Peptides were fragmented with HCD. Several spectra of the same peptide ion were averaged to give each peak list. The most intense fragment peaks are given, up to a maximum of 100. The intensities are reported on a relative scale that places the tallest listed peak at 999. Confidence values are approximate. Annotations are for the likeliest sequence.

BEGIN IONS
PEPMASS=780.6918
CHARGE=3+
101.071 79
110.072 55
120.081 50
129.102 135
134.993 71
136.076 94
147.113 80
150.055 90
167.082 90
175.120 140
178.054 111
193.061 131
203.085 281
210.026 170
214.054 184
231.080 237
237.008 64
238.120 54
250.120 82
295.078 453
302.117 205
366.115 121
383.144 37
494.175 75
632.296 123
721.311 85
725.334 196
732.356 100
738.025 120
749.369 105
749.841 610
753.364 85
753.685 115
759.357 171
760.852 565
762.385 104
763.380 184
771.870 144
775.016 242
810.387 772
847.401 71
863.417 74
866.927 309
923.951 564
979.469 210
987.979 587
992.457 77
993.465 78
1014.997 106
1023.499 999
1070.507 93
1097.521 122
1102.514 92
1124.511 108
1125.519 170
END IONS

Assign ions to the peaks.
101.071 → imm Q
120.081 → imm F
175.120 → y1
231.080 → b2-CH4SO
295.078 → b2
302.117 → b3-CH4SO
366.115 → b3
494.175 → b4
632.296 → y10^2
725.334 → y11^2
749.369 → y6
759.357 → p-CH4SO^3
760.852 → y12^2
775.016 → p-NH3^3
810.387 → y13^2
863.417 → y7
866.927 → y14^2
923.951 → y15^2
979.469 → y16-NH3^2
987.979 → y16^2
992.457 → y8
993.465 → y8 isotope
1023.499 → y17^2

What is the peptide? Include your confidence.
1. M(+15.99)M(+15.99)AQNIVAWRDENGQFQNR, 0.99

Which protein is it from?
Protein YhgF (yhgF, P46837), residues 515 to 533.